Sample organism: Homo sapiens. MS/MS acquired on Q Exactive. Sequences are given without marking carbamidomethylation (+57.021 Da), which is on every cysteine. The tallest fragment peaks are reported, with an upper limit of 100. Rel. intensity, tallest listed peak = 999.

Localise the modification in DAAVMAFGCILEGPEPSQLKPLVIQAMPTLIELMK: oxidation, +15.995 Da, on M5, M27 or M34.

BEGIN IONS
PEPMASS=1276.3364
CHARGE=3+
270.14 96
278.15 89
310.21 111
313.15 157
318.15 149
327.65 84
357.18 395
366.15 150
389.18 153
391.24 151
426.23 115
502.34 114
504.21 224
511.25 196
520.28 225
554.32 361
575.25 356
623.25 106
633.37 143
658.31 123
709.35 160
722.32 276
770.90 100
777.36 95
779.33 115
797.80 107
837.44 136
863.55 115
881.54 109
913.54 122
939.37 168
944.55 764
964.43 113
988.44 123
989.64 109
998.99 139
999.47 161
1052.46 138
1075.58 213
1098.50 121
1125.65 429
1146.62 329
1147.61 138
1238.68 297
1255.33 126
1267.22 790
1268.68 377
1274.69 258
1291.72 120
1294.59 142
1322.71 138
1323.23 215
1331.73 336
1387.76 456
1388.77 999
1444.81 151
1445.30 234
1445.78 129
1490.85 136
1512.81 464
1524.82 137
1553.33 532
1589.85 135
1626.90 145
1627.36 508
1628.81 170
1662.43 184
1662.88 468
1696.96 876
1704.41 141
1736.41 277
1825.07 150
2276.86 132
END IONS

Putting the modification on M5 matches y23^2 at 1267.22, y28^2 at 1553.33 and y15 at 1696.96; putting it on M27 does not. Modification at M5 explains y8 at 944.55, y23^2 at 1267.22 and y15 at 1696.96; modification at M34 does not. The modification is on M5: DAAVM[Oxidation]AFGCILEGPEPSQLKPLVIQAMPTLIELMK.

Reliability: confident, 99%
Fragment matches: y2 278.15; int PLV 310.21; int PSQ 313.15; int AVM[Oxidation] 318.15; b4 357.18; int M[Oxidation]AF 366.15; int AAVM[Oxidation] 389.18; y3 391.24; int PSQL 426.23; b5 504.21; b6-CH4SO 511.25; y4 520.28; int PSQLK 554.32; b6 575.25; y5 633.37; b7-CH4SO 658.31; b7 722.32; b8 779.33; b9 939.37; y8 944.55; b10 1052.46; y9 1075.58; y20^2 1125.65; y10 1146.62; y22^2 1238.68; y23^2 1267.22; y11 1274.69; b12 1294.59; y24-H2O^2 1322.71; y24-NH3^2 1323.23; y24^2 1331.73; y12 1387.76; y26^2 1444.81; y26^2 iso1 1445.30; y26^2 iso2 1445.78; y27^2 1524.82; y28^2 1553.33; y29^2 1626.90; y30^2 1662.43; y15 1696.96; y16 1825.07